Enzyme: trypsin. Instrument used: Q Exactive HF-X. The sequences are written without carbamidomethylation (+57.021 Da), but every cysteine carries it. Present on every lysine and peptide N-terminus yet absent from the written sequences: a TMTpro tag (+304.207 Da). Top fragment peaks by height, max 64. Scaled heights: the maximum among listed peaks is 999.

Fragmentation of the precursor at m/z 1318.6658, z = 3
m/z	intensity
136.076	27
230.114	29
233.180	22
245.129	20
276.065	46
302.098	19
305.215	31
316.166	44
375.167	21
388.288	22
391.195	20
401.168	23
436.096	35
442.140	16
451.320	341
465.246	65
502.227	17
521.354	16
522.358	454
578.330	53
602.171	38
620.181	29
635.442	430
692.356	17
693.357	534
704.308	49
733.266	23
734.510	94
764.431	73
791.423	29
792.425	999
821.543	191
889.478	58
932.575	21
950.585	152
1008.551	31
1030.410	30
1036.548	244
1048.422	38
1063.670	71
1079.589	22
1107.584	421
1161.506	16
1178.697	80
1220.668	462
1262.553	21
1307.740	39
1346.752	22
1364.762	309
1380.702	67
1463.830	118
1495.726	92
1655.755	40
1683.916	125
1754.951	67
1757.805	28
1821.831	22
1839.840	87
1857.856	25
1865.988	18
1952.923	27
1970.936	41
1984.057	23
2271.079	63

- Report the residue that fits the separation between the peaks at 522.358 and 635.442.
  The difference is 113.084, which corresponds to leucine or isoleucine (L/I), residue mass 113.084.

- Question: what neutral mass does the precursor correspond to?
  Multiplying (m/z − 1.00728) by 3 gives a neutral mass of 3952.976 Da.

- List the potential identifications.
  CLDVPFAICDCTTLTQAGYVGEDIESVIAK
Confidence: 0.99

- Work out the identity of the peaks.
    136.076 imm. Y
  230.114 internal TQ
  245.129 internal PF
  276.065 internal CD
  302.098 internal GED
  305.215 whole tag
  316.166 internal PFA
  391.195 internal AGYV
  401.168 internal VGED
  436.096 internal CDC
  451.320 y1
  465.246 b1
  522.358 y2
  578.330 b2
  635.442 y3
  693.357 b3
  704.308 internal PFAICD
  734.510 y4
  764.431 a4
  792.425 b4
  821.543 y5
  889.478 b5
  932.575 y6-H2O
  950.585 y6
  1008.551 a6
  1036.548 b6
  1063.670 y7
  1079.589 a7
  1107.584 b7
  1178.697 y8
  1220.668 b8
  1307.740 y9
  1346.752 y10-H2O
  1364.762 y10
  1380.702 b9
  1463.830 y11
  1495.726 b10
  1655.755 b11
  1683.916 y13
  1754.951 y14
  1839.840 b13-H2O
  1857.856 b13
  1865.988 y15-NH3
  1952.923 b14-H2O
  1970.936 b14
  1984.057 y16
  2271.079 b17

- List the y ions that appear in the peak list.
  y1, y2, y3, y4, y5, y6, y7, y8, y9, y10, y11, y13, y14 and y16.

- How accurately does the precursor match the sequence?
  Compared with the calculated m/z (1318.6659), the error amounts to 0.0 ppm.

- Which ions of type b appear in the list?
  b1, b2, b3, b4, b5, b6, b7, b8, b9, b10, b11, b13, b14 and b17.

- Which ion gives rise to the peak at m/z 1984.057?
  The peak at m/z 1984.057 is y16: the last 16 residues (TQAGYVGEDIESVIAK), charge 1+.